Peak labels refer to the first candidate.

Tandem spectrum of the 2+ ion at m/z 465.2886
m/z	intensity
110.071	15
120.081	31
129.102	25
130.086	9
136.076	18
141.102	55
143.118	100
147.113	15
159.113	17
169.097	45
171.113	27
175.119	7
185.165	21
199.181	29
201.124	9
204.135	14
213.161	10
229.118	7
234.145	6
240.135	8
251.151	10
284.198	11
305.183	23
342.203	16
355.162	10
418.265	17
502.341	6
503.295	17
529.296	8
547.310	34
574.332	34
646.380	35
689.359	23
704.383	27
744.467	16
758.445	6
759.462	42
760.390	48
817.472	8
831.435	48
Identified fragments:
* 129.102 = y1-H2O+
* 130.086 = y1-NH3+
* 143.118 = a2+
* 147.113 = y1+
* 171.113 = b2+
* 201.124 = y4-NH3++
* 204.135 = y2+
* 284.198 = b3+
* 305.183 = y3+
* 342.203 = int(LVE)
* 418.265 = y4+
* 529.296 = y5-H2O+
* 547.310 = y5+
* 646.380 = y6+
* 759.462 = y7+
Peptide matches:
  GILVELTGK (high, 99%)
Modified residues: none
Chemical formula: C42H76N10O13
Theoretical neutral mass: 928.5593 Da
Mass error: +3.6 ppm
Order not fixed by the main ion series: G1-I2

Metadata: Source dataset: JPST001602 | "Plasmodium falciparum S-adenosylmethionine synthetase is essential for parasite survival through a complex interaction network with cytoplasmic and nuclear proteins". Sample conditions: organism: Plasmodium falciparum; strain: NF54; extract: streptavidin pull-down of biotinylated proteins; method: nanoLC-MS/MS Orbitrap Exploris 480 DDA positive mode. The proteins had been digested by trypsin. The spectra were recorded with HCD fragmentation.